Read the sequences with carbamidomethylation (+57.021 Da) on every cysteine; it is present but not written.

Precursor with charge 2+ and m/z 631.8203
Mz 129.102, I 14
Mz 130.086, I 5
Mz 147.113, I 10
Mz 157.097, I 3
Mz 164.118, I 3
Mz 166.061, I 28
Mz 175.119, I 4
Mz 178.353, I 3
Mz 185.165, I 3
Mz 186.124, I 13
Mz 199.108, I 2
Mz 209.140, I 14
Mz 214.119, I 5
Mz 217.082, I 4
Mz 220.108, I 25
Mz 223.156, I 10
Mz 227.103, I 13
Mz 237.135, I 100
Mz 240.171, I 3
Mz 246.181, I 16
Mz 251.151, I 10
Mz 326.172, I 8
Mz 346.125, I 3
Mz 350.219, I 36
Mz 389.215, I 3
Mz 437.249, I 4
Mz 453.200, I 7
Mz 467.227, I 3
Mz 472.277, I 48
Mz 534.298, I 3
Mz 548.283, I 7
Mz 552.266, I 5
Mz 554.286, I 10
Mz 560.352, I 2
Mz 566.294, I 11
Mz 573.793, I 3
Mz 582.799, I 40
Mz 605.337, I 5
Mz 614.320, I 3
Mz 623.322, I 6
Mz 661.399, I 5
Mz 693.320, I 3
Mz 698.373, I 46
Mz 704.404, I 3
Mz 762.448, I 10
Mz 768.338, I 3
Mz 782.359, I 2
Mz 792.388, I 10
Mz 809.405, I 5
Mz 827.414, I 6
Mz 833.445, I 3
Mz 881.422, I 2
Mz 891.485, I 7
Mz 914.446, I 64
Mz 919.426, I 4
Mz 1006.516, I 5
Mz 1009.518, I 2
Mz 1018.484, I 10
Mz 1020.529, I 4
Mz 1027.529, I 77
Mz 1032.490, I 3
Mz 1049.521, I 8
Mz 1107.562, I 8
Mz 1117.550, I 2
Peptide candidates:
1) NVSEEVASK(+43.01)TR	35%
Precursor neutral mass: 1261.626 Da
Annotation: 175.119 -> y1; 534.298 -> y4; 605.337 -> y5; 704.404 -> y6; 833.445 -> y7; 1049.521 -> y9; 214.119 -> b2; 1032.490 -> y9-NH3; 186.124 -> a2

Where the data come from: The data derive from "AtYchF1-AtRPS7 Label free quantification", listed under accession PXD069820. Organism(s): Arabidopsis thaliana. Label-free proteomics of Arabidopsis seedlings overexpressing AtYchF1 or AtRPS7 in their respective knockdown mutant backgrounds. Lines expressing interaction-deficient mutant forms are included to assess the functional significance of the YchF1–RPS7 interaction, with Columbia wild type as a control. Recorded for this sample: material: whole seedlings; time: 11 days old. Peptides were produced with trypsin as the protease. These are HCD spectra acquired on Orbitrap Fusion Lumos.